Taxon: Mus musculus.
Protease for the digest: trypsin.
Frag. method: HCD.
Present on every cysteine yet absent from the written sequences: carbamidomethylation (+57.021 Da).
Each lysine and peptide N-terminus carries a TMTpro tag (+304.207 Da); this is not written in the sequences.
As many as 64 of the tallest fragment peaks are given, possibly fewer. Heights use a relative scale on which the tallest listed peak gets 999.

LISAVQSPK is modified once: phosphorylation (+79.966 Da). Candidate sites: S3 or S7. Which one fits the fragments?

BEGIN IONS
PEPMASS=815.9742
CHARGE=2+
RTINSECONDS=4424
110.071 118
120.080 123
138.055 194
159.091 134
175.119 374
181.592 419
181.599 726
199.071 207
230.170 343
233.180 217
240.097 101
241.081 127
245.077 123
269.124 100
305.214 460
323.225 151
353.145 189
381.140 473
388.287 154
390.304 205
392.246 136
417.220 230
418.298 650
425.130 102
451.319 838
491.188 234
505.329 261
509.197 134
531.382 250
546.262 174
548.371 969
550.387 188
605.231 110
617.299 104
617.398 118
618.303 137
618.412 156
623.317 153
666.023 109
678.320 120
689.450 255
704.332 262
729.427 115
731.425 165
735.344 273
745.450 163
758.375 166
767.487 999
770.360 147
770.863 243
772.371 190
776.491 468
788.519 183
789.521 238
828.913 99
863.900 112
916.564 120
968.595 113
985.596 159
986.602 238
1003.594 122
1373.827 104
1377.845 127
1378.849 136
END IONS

It sits on S7: LISAVQS[Phospho]PK. It is S7, and not S3, that fits b_3 at 618.412, b_4 at 689.450 and b_5 at 788.519.

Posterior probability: 99%
Peak identities: 305.214 = cleaved tag; 390.304 = a_1; 418.298 = b_1; 451.319 = y_1; 531.382 = b_2; 548.371 = y_2; 617.398 = y_3-H3PO4; 618.412 = b_3; 689.450 = b_4; 745.450 = y_4-H3PO4; 788.519 = b_5; 985.596 = b_7-H3PO4